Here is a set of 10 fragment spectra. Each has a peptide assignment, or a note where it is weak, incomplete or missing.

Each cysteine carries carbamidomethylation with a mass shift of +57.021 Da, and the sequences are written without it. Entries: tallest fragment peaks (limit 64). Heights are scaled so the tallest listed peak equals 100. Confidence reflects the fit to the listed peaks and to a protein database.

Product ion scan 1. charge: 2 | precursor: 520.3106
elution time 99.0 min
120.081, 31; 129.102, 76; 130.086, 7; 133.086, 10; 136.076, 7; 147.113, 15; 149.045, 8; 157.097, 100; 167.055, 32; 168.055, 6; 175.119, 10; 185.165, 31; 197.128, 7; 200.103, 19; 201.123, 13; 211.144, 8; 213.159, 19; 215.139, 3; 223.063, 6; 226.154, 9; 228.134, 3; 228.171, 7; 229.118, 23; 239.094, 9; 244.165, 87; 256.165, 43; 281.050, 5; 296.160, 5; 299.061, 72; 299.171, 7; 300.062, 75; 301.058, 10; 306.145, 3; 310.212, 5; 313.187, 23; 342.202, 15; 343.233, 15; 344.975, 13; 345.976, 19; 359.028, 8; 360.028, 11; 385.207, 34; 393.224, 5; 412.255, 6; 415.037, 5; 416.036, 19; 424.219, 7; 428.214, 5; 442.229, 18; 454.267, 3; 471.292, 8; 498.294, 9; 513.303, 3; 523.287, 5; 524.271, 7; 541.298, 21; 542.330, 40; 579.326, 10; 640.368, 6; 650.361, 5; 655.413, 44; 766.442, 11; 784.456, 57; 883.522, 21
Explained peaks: 157.097 is b(1), 244.165 is y(2), 129.102 is a(1), 784.456 is y(7), 655.413 is y(6), 256.165 is b(2), 542.330 is y(5), 385.207 is b(3), 313.187 is int(IAQ), 229.118 is int(VE), 883.522 is y(8), 200.103 is int(AQ), 442.229 is int(EIAQ), 343.233 is y(3), 342.202 is int(VEI), 147.113 is y(1), 201.123 is int(VE-CO), 766.442 is y(7)-H2O, 498.294 is b(4), 226.154 is y(2)-H2O, 471.292 is y(4), 197.128 is int(VP), 228.171 is a(2), 130.086 is y(1)-NH3, 299.171 is int(AQV), 412.255 is int(IAQV), 228.134 is int(QV), 454.267 is y(4)-NH3
Candidate: [+43.0058]-LVEIAQVPK
Estimated confidence: 85%
Also possible: something unlisted (15%)
PTMs: carbamylation on the N-terminus
Elemental formula: C47H82N12O14

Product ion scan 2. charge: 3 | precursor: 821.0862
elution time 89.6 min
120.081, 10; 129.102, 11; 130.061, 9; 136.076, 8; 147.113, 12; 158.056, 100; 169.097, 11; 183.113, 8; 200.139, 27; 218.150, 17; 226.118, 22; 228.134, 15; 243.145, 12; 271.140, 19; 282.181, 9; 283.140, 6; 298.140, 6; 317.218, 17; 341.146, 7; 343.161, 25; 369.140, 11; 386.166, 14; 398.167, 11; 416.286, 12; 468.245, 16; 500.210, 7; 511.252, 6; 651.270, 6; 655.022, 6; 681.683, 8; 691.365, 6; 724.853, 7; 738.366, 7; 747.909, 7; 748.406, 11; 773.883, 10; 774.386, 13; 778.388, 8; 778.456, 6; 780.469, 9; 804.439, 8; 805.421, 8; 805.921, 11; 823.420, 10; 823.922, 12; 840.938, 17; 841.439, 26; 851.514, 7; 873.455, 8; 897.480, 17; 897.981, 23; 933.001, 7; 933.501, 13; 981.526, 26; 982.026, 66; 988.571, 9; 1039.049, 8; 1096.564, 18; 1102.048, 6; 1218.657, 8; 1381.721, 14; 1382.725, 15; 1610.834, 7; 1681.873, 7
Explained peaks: 158.056 is b(1), 200.139 is y(2)-H2O, 981.526 is y(18)++, 841.439 is y(15)++ isotope, 343.161 is int(IDN), 897.981 is y(16)++ isotope, 271.140 is b(2), 317.218 is y(3), 218.150 is y(2), 840.938 is y(15)++, 897.480 is y(16)++, 468.245 is int(PALAD), 1382.725 is y(12) isotope, 228.134 is int(QV), 1381.721 is y(12), 386.166 is b(3), 933.501 is y(17)++ isotope, 416.286 is y(4), 243.145 is a(2), 147.113 is y(1), 369.140 is b(3)-NH3, 129.102 is y(1)-H2O, 805.921 is y(14)++ isotope, 169.097 is int(PA), 748.406 is y(13)++ isotope, 398.167 is int(DNPA), 282.181 is int(PAL), 780.469 is y(7), 130.061 is a(1), 988.571 is y(9), 1218.657 is y(11), 136.076 is imm. Y, 805.421 is y(14)++, 747.909 is y(13)++, 851.514 is y(8), 933.001 is y(17)++, 500.210 is b(4), 651.270 is b(6)-NH3, 691.365 is y(12)++, 283.140 is int(NPA)
Candidate: [+43.0058]-NIDNPALADIYTEHAHQVVVAK
Estimated confidence: 90%
PTMs: carbamylation on the N-terminus
Elemental formula: C108H169N31O35

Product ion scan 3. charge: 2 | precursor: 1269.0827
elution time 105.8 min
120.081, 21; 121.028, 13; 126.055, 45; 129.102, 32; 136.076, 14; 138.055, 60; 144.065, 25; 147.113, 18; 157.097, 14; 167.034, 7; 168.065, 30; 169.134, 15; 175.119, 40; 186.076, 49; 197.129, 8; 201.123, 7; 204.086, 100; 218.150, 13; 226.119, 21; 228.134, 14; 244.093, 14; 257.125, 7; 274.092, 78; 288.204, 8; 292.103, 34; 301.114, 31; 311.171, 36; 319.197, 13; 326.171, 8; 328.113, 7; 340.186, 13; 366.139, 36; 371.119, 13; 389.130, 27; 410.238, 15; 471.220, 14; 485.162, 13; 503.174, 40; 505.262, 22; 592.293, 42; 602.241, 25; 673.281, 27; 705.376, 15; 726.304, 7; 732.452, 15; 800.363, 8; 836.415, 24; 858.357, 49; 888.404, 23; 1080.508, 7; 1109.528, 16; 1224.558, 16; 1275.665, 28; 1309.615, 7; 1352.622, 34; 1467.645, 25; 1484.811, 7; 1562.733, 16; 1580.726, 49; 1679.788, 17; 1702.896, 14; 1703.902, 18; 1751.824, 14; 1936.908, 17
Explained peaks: 858.357 is b(9), 1580.726 is y(15), 592.293 is y(6), 503.174 is b(5), 1352.622 is y(13), 129.102 is y(1)-H2O, 301.114 is b(3), 673.281 is b(7), 389.130 is int(EGSD), 602.241 is b(6), 1467.645 is y(14), 836.415 is y(8), 505.262 is y(5), 147.113 is y(1), 1679.788 is y(16), 1109.528 is y(10), 1224.558 is y(11), 705.376 is y(7), 244.093 is b(2), 218.150 is y(2), 319.197 is y(3), 485.162 is b(5)-H2O, 201.123 is y(2)-NH3, 257.125 is int(ANA)
Candidate: [+43.0058]-AEGSDVANAVLDGADCIMLSGETAK
Estimated confidence: 90%
PTMs: carbamylation on the N-terminus
Elemental formula: C102H169N29O42S2

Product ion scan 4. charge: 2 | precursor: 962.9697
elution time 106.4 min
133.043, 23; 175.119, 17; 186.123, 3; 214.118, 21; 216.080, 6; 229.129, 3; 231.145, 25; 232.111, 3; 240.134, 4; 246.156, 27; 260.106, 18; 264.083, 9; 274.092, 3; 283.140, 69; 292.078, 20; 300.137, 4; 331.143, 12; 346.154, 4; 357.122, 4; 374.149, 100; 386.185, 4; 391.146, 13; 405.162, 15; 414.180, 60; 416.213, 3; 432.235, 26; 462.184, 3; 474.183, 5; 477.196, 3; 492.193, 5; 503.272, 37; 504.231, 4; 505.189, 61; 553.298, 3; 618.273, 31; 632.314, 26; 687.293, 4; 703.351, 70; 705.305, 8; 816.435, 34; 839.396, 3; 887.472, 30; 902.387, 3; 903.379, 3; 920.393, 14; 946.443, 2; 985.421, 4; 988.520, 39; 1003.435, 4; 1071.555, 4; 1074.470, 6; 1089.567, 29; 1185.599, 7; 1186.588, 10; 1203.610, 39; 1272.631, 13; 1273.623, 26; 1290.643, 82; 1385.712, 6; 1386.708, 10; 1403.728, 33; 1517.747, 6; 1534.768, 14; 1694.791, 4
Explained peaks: 503.272 is y(4), 246.156 is y(2), 432.235 is y(3), 632.314 is y(5), 133.043 is imm. C(cam), 175.119 is y(1), 474.183 is b(4)-H2O, 492.193 is b(4), 229.129 is y(2)-NH3
Candidate: SICMLSN[+0.9840]TTAIVEAWAR picked at isotope +1
Estimated confidence: 40%
Also possible: something unlisted (60%)

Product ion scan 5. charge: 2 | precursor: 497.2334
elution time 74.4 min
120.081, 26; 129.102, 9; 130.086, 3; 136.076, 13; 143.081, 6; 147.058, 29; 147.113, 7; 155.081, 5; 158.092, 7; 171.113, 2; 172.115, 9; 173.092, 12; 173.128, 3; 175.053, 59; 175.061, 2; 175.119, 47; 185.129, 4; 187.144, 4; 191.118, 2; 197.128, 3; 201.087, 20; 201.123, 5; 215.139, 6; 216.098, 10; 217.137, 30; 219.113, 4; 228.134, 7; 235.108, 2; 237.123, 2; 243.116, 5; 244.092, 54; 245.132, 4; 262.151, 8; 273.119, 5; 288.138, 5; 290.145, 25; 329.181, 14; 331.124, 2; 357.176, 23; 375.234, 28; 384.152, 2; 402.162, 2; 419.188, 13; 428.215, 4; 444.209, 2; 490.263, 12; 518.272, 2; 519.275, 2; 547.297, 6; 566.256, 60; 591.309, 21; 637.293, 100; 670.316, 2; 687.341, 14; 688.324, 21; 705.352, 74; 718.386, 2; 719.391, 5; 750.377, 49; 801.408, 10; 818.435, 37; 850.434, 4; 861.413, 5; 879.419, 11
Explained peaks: 637.293 is y(5), 566.256 is y(4), 244.092 is b(2), 750.377 is y(6), 175.119 is y(1), 120.081 is imm. F, 290.145 is y(2), 357.176 is b(3), 329.181 is a(3), 419.188 is y(3), 879.419 is y(7), 216.098 is a(2), 158.092 is y(1)-NH3, 273.119 is y(2)-NH3, 861.413 is y(7)-H2O, 428.215 is b(4), 185.129 is int(IA), 219.113 is int(AF), 191.118 is int(AF-CO), 402.162 is y(3)-NH3
Candidate: [+43.0058]-AEIAFEDR
Estimated confidence: 90%
PTMs: carbamylation on the N-terminus
Elemental formula: C42H64N12O16

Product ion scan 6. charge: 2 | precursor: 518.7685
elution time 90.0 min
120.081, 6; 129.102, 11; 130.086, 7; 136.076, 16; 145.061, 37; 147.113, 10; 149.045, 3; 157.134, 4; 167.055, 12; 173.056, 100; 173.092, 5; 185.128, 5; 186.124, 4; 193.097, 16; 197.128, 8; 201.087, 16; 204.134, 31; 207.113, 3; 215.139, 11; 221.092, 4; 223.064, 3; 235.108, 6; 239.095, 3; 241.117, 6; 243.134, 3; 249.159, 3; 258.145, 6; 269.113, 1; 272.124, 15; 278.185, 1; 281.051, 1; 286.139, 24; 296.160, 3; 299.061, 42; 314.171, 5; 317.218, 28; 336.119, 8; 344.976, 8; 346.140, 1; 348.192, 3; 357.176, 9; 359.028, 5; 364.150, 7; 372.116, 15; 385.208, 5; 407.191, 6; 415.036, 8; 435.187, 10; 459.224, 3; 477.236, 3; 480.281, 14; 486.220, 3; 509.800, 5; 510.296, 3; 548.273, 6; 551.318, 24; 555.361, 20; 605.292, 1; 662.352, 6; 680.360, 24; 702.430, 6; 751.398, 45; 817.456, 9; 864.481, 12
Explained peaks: 173.056 is b(1), 751.398 is y(7), 145.061 is a(1), 204.134 is y(2), 317.218 is y(3), 286.139 is b(2), 680.360 is y(6), 551.318 is y(5), 201.087 is int(AE), 136.076 is imm. Y, 272.124 is int(AEA), 480.281 is y(4), 864.481 is y(8), 129.102 is y(1)-H2O, 147.113 is y(1), 435.187 is int(AEAY), 357.176 is b(3), 130.086 is y(1)-NH3, 364.150 is int(EAY), 662.352 is y(6)-H2O, 235.108 is int(AY), 258.145 is a(2), 385.208 is int(IAEA), 185.128 is int(IA), 173.092 is int(AE-CO), 314.171 is int(IAE), 157.134 is int(IA-CO), 186.124 is y(2)-H2O, 486.220 is b(4), 207.113 is int(AY-CO), 348.192 is int(AYL), 296.160 is int(IAE-H2O), 477.236 is int(EAYL), 346.140 is int(EAY-H2O)
Candidate: [+43.0058]-EIAEAYLGK
Estimated confidence: 90%
PTMs: carbamylation on the N-terminus
Elemental formula: C46H73N11O16

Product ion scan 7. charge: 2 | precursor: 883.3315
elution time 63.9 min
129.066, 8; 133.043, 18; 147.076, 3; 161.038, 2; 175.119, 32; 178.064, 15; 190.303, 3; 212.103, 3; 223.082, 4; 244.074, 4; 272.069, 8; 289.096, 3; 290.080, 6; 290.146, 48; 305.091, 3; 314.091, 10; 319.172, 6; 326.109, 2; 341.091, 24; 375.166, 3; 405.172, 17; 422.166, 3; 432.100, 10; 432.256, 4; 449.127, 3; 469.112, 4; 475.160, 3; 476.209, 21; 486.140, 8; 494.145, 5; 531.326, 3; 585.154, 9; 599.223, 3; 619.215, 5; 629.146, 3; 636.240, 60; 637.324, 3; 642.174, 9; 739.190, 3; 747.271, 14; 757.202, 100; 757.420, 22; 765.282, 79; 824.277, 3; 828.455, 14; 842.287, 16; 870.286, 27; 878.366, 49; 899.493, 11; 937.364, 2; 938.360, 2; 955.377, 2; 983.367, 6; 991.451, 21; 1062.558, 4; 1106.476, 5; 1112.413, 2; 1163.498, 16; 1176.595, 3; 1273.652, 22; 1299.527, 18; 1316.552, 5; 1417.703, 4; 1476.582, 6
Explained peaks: 757.202 is b(6)-H2O, 765.282 is y(6), 636.240 is y(5), 878.366 is y(7), 290.146 is y(2), 175.119 is y(1), 870.286 is b(7)-H2O, 991.451 is y(8), 476.209 is y(4), 133.043 is imm. C(cam), 1299.527 is y(11)-NH3, 405.172 is y(3), 1163.498 is y(10), 747.271 is y(6)-H2O, 432.100 is b(3)-H2O, 314.091 is int(CH[+15.9949]), 585.154 is b(4)-H2O, 642.174 is b(5)-H2O, 486.140 is int(CH[+15.9949]GD), 272.069 is b(2)-H2O, 983.367 is b(8)-H2O, 1476.582 is y(12), 290.080 is b(2), 1106.476 is y(9), 1316.552 is y(11), 619.215 is y(5)-NH3, 1112.413 is b(9)-H2O, 326.109 is int(H[+15.9949]GD)
Candidate: ECCH[+15.9949]GDLLECADDR
Estimated confidence: 90%
PTMs: oxidation on H4
Elemental formula: C66H104N22O29S3

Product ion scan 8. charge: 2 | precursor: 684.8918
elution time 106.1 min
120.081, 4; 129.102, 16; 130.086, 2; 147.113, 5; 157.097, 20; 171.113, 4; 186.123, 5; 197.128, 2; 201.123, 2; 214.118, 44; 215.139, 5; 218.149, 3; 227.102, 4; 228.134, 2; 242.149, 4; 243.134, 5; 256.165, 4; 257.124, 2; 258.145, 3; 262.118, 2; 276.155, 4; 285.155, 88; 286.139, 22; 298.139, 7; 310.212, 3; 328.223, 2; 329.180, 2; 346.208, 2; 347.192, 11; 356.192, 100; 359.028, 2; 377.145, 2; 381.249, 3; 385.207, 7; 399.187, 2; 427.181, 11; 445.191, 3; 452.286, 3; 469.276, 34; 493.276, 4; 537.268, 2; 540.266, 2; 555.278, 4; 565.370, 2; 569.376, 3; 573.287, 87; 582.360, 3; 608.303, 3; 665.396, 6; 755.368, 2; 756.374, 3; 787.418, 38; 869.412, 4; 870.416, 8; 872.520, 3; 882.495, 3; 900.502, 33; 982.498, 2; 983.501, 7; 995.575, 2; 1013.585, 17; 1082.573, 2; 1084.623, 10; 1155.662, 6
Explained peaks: 356.192 is b(4), 285.155 is b(3), 573.287 is y(5), 214.118 is b(2), 787.418 is y(7), 469.276 is b(5), 900.502 is y(8), 1013.585 is y(9), 129.102 is y(1)-H2O, 427.181 is int(PEAE), 347.192 is y(3), 1084.623 is y(10), 298.139 is int(PEA), 385.207 is y(7)-H2O++, 1155.662 is y(11), 665.396 is b(7)-H2O, 186.123 is a(2), 147.113 is y(1), 215.139 is int(LT), 242.149 is int(VAA), 227.102 is int(PE), 555.278 is y(5)-H2O, 276.155 is y(2), 256.165 is int(AAL), 171.113 is int(VA), 582.360 is b(6), 882.495 is y(8)-H2O, 258.145 is y(2)-H2O, 310.212 is int(LLT-H2O), 995.575 is y(9)-H2O, 130.086 is y(1)-NH3, 329.180 is y(3)-H2O, 328.223 is int(LLT), 197.128 is int(LT-H2O)
Candidate: [+43.0058]-AVAALLTIPEAEK
Estimated confidence: 90%
PTMs: carbamylation on the N-terminus
Elemental formula: C61H105N15O20

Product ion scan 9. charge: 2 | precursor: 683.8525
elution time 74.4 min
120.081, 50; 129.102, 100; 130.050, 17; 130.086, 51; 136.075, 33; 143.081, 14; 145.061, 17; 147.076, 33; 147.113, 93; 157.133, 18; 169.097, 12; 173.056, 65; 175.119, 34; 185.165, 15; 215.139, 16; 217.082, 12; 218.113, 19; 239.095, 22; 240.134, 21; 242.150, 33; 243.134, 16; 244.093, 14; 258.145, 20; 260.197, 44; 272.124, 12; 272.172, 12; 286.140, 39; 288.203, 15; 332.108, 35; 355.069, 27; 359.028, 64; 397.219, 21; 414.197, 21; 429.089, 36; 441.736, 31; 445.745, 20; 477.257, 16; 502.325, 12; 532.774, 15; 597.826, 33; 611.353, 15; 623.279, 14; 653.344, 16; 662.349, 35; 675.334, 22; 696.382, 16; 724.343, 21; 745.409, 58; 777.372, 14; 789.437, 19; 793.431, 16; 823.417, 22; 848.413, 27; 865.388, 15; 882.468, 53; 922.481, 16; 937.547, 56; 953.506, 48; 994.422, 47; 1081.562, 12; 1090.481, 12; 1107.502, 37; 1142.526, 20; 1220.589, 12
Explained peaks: 129.102 is y(1)-H2O, 147.113 is y(1), 173.056 is b(1), 745.409 is y(7), 882.468 is y(8), 130.086 is y(1)-NH3, 953.506 is y(9), 994.422 is b(9), 260.197 is y(2), 286.140 is b(2), 1107.502 is b(10), 242.150 is int(LQ), 597.826 is y(11)++, 441.736 is y(8)++, 675.334 is prec-NH3++, 414.197 is b(3), 258.145 is a(2), 145.061 is a(1), 215.139 is int(EL-CO), 477.257 is y(9)++, 243.134 is int(EL), 532.774 is y(10)-NH3++, 244.093 is int(GAD), 1090.481 is b(10)-NH3, 502.325 is y(4), 1220.589 is b(11), 1081.562 is y(10)
Candidate: [+43.0058]-ELQAHGADELLK
Estimated confidence: 90%
PTMs: carbamylation on the N-terminus
Elemental formula: C58H95N17O21

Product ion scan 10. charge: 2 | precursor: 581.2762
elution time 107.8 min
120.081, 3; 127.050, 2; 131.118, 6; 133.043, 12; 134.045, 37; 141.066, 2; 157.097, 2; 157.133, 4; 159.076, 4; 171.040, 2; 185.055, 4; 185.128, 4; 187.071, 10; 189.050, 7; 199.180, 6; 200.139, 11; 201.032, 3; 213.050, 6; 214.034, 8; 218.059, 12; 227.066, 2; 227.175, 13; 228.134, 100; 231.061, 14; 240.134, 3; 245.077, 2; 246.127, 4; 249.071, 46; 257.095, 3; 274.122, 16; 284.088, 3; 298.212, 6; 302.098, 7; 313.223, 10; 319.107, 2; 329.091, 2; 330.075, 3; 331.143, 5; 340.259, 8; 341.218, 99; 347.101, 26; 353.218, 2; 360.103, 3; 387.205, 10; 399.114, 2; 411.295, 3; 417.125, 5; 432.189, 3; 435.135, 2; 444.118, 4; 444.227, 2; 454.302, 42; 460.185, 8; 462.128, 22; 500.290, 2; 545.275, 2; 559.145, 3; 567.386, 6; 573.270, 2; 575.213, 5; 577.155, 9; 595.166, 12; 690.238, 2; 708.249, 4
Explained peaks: 228.134 is b(2), 341.218 is b(3), 249.071 is y(2), 454.302 is b(4), 134.045 is y(1), 347.101 is int(CGE), 462.128 is int(CGED), 274.122 is int(LC), 231.061 is y(2)-H2O, 227.175 is int(LL), 595.166 is y(5), 133.043 is imm. C(cam), 218.059 is int(CG), 200.139 is a(2), 313.223 is a(3), 187.071 is int(GE), 387.205 is int(LLC), 577.155 is y(5)-H2O, 460.185 is int(LCGE), 340.259 is int(LLL), 302.098 is int(GED), 199.180 is int(LL-CO), 567.386 is b(5), 331.143 is int(LCG), 417.125 is y(4)-H2O, 708.249 is y(6), 159.076 is int(GE-CO), 246.127 is int(LC-CO), 284.088 is int(GED-H2O), 360.103 is y(3)-H2O, 500.290 is int(LLLC), 435.135 is y(4), 227.066 is int(ED-H2O), 245.077 is int(ED), 329.091 is int(CGE-H2O), 444.227 is int(LLCG), 690.238 is y(6)-H2O
Candidate: [+43.0058]-ALLLLCGEDD
Estimated confidence: 90%
PTMs: carbamylation on the N-terminus
Elemental formula: C48H80N12O19S

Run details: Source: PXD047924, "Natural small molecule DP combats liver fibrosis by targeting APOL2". Biological source: Homo sapiens. Conditions of this sample: strain: LX-2; material: hepatic stellate cells (live-cell labeling); comparison: 20 µM DP-PT probe versus 20 µM DP-PT probe plus 100 µM DP. Proteins were subjected to digestion with trypsin. Setup: Q Exactive, HCD.